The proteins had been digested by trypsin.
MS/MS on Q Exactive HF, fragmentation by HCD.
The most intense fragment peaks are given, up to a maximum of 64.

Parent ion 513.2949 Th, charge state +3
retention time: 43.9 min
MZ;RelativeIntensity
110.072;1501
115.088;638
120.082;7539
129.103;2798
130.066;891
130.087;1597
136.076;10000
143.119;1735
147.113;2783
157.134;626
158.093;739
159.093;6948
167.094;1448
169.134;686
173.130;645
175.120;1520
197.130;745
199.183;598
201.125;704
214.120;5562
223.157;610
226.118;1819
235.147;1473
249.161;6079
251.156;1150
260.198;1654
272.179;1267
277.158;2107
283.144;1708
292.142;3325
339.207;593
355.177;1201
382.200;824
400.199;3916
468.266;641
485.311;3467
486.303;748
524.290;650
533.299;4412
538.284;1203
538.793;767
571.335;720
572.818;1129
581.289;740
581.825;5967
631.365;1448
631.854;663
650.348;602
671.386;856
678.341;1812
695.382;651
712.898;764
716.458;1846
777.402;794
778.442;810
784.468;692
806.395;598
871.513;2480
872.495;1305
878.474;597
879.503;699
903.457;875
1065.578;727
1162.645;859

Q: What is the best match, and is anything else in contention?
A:
- LYVPH[Carbamidomethyl]SLWPQIK 90%

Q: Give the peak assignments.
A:
  147.11 y1
  260.20 y2
  485.31 y4
  671.39 y5
  784.47 y6
  871.51 y7
  1065.58 y8
  533.30 y8++
  1162.65 y9
  581.83 y9++
  631.37 y10++
  712.90 y11++
  277.16 b2
  129.10 y1-H2O
  130.09 y1-NH3
  524.29 y8-H2O++
  572.82 y9-H2O++
  249.16 a2
  169.13 int. VP-CO
  173.13 int. SL-CO
  197.13 int. VP
  201.13 int. SL
  226.12 int. PQ
  292.14 int. PH[Carbamidomethyl]
  339.21 int. PQI
  581.29 int. H[Carbamidomethyl]SLW
  678.34 int. PH[Carbamidomethyl]SLW
  110.07 immonium H
  136.08 immonium Y
  159.09 immonium W